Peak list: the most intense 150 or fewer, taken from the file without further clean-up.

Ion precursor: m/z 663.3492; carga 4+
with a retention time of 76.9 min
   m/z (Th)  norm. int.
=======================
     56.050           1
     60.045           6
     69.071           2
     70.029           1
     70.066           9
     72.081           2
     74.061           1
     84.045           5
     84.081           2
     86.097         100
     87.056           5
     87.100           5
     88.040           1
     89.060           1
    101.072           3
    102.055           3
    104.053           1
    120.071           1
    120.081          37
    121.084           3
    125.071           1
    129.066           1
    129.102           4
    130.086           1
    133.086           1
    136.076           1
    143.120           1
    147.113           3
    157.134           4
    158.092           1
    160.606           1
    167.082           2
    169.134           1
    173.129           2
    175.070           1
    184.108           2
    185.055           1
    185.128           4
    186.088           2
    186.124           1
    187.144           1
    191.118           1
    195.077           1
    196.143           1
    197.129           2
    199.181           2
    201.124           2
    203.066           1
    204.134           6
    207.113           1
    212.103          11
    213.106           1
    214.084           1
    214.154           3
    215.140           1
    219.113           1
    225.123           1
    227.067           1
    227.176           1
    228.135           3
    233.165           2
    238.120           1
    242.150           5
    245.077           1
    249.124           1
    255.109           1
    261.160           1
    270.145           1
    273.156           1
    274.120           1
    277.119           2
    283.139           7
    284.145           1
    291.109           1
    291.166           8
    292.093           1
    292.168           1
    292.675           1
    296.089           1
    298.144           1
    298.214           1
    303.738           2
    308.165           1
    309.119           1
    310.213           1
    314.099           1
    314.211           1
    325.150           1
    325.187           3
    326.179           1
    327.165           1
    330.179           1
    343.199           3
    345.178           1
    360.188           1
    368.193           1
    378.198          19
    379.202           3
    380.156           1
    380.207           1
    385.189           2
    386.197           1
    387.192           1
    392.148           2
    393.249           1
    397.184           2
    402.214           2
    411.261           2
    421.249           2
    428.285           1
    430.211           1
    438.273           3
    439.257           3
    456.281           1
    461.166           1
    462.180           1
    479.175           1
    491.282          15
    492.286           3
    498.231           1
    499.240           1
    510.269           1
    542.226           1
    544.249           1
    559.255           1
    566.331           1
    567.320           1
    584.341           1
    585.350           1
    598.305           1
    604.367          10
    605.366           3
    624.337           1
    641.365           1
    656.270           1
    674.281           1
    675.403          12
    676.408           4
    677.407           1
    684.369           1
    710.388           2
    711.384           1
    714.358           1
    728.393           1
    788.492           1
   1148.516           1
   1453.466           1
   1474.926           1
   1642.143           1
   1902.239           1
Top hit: QLTIQGSFINPNAFEDSLALLSSGK, very high
Elemental formula: C118H188N30O39; Explained intensity: 87%; Protein: Threonine dehydrogenase or Mannitol dehydrogenase (Mdh) (FTRO_0013510, A0A3F3GZ18); Location: 275-299; Neutral mass: 2649.368 Da; Stretches of unproven order: Q1-L2, F8-S17
Identified fragments: 60.05 imm S; 70.07 imm P; 74.06 y1++; 84.05 imm E-H2O; 84.08 imm K-NH3; 86.10 imm L/I; 87.06 imm N; 87.10 imm L/I isotope; 88.04 imm D; 101.07 a1; 102.06 imm E; 120.08 imm F; 121.08 imm F isotope; 129.10 y1-H2O; 130.09 y1-NH3; 147.11 y1; 157.13 internal-LA-CO; 158.09 internal-QG-CO; 173.13 internal-SL-CO; 175.07 internal-SS; 184.11 internal-NP-CO; 185.06 internal-DS-H2O; 185.13 internal-LA; 186.09 internal-QG; 186.12 y2-H2O; 187.14 internal-LT-CO; 191.12 internal-AF-CO; 197.13 internal-LT-H2O; 199.18 internal-LL-CO; 201.12 internal-SL; 203.07 internal-DS; 204.13 y2; 212.10 internal-NP; 213.11 internal-NP isotope; 214.15 a2; 215.14 internal-LT; 219.11 internal-AF; 225.12 b2-NH3; 227.07 internal-ED-H2O; 227.18 internal-LL; 228.14 internal-IN; 233.17 internal-FI-CO; 242.15 b2; 245.08 internal-ED; 249.12 internal-FE-CO; 261.16 internal-FI; 273.16 y3-H2O; 277.12 internal-FE; 283.14 internal-PNA; 284.15 internal-PNA isotope; 291.17 y3; 292.17 y3 isotope; 298.21 internal-LAL; 325.19 b3-H2O; 343.20 b3; 345.18 internal-LSSG; 360.19 y4-H2O; 378.20 y4; 379.20 y4 isotope; 380.21 y4 2nd isotope; 392.15 internal-FED; 397.18 internal-NPNA; 428.29 a4; 430.21 internal-PNAF; 438.27 b4-H2O; 439.26 b4-NH3; 456.28 b4; 479.18 internal-FEDS; 491.28 y5; 492.29 y5 isotope; 559.26 internal-PNAFE; 566.33 b5-H2O; 567.32 b5-NH3; 584.34 b5; 604.37 y6; 605.37 y6 isotope; 624.34 b6-NH3; 641.37 b6; 674.28 internal-PNAFED; 675.40 y7; 676.41 y7 isotope; 677.41 y7 2nd isotope; 710.39 b7-H2O; 728.39 b7; 788.49 y8

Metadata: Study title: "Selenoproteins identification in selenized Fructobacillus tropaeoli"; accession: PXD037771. The sample was obtained from Fructobacillus tropaeoli. Conditions of this sample: strain: CRL 2034; material: cell-free extract; medium: MRSf; time: 24 h growth; extract: size-exclusion chromatography selenium peak fraction, trypsin digest. The proteins underwent trypsin digestion. MS/MS on Q Exactive HF, fragmentation by HCD.